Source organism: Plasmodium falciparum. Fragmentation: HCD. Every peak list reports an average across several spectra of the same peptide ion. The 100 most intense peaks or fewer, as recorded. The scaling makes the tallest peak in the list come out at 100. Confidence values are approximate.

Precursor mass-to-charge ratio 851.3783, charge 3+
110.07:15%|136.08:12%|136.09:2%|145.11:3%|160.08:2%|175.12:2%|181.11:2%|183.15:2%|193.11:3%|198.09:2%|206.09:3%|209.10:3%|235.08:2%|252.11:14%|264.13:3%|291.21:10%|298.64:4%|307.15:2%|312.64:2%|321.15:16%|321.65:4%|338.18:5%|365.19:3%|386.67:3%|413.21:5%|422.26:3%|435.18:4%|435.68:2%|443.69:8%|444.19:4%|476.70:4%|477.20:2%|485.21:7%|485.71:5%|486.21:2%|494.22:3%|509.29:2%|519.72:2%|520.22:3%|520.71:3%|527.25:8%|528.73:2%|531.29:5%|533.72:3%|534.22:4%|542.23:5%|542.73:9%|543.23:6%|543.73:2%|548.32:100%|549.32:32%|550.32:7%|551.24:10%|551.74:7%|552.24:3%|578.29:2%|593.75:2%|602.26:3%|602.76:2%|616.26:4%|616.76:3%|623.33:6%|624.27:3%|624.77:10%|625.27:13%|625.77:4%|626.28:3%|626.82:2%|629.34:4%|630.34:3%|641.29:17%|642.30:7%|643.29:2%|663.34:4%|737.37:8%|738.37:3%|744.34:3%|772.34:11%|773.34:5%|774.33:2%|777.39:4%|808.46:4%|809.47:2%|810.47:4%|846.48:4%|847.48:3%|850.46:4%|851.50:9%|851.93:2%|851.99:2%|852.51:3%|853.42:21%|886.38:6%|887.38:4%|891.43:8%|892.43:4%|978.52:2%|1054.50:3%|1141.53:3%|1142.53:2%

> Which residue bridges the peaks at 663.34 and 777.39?
The observed gap, 114.05, agrees with the residue mass of asparagine (N), 114.04.

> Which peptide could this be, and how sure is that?
#1 [+144.1021]-MHNNMNTNFYSYNNDPIYR - 0.99

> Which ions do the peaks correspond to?
548.32 y_4; 549.32 y_4+i; 641.29 b_4; 321.15 b_4(2+); 110.07 imm H; 252.11 int(HN); 625.27 b_9(2+)+i; 136.08 imm Y; 772.34 b_5; 624.77 b_9(2+); 551.24 b_8(2+); 542.73 b_8-NH3(2+); 527.25 b_3; 443.69 b_6(2+); 891.43 y_7; 485.21 b_7-H2O(2+); 551.74 b_8(2+)+i; 550.32 y_4+2i; 642.30 b_4+i; 886.38 b_6; 543.23 b_8-NH3(2+)+i; 542.23 b_8-H2O(2+); 531.29 y_4-NH3; 413.21 b_2; 338.18 y_2; 485.71 b_7-H2O(2+)+i; 773.34 b_5+i; 625.77 b_9(2+)+2i; 892.43 y_7+i; 435.18 b_6-NH3(2+); 321.65 b_4(2+)+i; 777.39 y_6; 663.34 y_5; 444.19 b_6(2+)+i; 887.38 b_6+i; 616.26 b_9-NH3(2+); 145.11 tag ion; 616.76 b_9-NH3(2+)+i; 264.13 b_3(2+); 552.24 b_8(2+)+2i; 744.34 a_5; 1054.50 y_8; 1141.53 y_9; 386.67 b_5(2+); 626.28 b_9(2+)+3i; 494.22 b_7(2+); 624.27 b_4-NH3; 543.73 b_8-NH3(2+)+2i; 477.20 int(NTNF); 175.12 y_1; 486.21 b_7-H2O(2+)+2i; 774.33 b_5+2i; 643.29 b_4+2i; 1142.53 y_9+i; 435.68 b_6-NH3(2+)+i; 312.64 b_4-NH3(2+)

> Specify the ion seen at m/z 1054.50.
m/z 1054.50 is y_8: the last 8 residues (YNNDPIYR), charge 1+.

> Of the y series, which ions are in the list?
y1, y2, y4, y5, y6, y7, y8 and y9.

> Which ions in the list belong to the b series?
b2, b3, b4, b5, b6, b7, b8 and b9.